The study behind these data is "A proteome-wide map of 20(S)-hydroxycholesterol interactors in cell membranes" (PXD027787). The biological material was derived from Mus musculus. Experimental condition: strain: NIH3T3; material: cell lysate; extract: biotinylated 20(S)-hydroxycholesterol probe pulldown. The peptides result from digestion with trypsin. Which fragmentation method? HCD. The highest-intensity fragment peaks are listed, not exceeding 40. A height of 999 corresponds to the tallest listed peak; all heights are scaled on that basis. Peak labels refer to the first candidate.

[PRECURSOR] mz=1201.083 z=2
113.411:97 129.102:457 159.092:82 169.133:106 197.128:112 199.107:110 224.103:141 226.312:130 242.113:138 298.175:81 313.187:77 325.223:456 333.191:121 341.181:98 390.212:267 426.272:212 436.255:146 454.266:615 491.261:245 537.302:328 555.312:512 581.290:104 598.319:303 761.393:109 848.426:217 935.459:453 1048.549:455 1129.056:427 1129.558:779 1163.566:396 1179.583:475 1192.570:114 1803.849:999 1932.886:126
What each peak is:
333.191  y(2) +WK
390.212  y(3) +G
491.261  y(4) +T
761.393  y(8)
848.426  y(9) +S
935.459  y(10) +S
1048.549  y(11) +I
1163.566  y(12) +D
1803.849  y(18)
1932.886  y(19) +E
1129.056  y(22)++ +PVK
242.113  b(2) +[Carbamyl]-TP
341.181  b(3) +V
598.319  b(5) +KE
129.102  y(1)-H2O
224.103  b(2)-H2O
581.290  b(5)-NH3
313.187  a(3)
1192.570  precursor-NH3++
169.133  int(PV-CO)
197.128  int(PV)
325.223  int(PVK)
454.266  int(PVKE)
159.092  W immonium
1129.558  y(22)++ isotope
Leading candidate: [Carbamyl]-TPVKEPNSENVDISSGGGVTGWK
Match confidence: probable, 90%
Not ruled out: none close
Chemical formula: C102H161N29O38 | Theoretical neutral mass: 2400.1557 Da | Share of listed intensity explained: 78% | Cleavages seen: 13 of 22 | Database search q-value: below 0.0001 | Source protein: Ras-related protein Rab-10 (Rab10, P61027) | Residues: 174-196 | Protein's organism: Mus musculus | Residues whose order the peaks leave open: P6-V11, G16-V19, W22-K23